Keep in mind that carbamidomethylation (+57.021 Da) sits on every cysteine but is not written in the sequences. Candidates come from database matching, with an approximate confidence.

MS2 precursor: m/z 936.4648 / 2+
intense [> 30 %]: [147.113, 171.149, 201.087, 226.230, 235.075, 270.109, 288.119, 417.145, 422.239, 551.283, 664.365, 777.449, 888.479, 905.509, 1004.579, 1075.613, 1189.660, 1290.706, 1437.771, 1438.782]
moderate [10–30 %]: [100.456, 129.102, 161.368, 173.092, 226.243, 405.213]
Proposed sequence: AESM[Oxidation]FTNAVQILEQFK, 99%
Modifications: oxidation on M4
Precursor error: +0.8 ppm
Protein: GPI ethanolamine phosphate transferase 1 (Pign, Q9R1S3)
Location: 357-372
Neutral mass: 1870.915 Da
Residues whose order the peaks leave open: A1-E2, Q14-F15
Labelled peaks:
| m/z | ion |
|---|---|
| 1290.706 | y11 |
| 1189.660 | y10 |
| 664.365 | y5 |
| 551.283 | y4 |
| 235.075 | internal SM[Oxidation] |
| 1004.579 | y8 |
| 201.087 | b2 |
| 905.509 | y7 |
| 417.145 | b4-H2O |
| 1075.613 | y9 |
| 777.449 | y6 |
| 288.119 | b3 |
| 888.479 | y7-NH3 |
| 147.113 | y1 |
| 1437.771 | y12 |
| 422.239 | y3 |
| 270.109 | b3-H2O |
| 129.102 | y1-H2O |
| 173.092 | a2 |
| 405.213 | y3-NH3 |

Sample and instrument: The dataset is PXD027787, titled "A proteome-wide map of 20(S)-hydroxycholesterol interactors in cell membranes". The specimen is from Mus musculus. Conditions of this sample: strain: NIH3T3; material: cell lysate; extract: biotinylated 20(S)-hydroxycholesterol probe pulldown. Peptides were generated by digestion with trypsin. MS/MS fragmentation: HCD.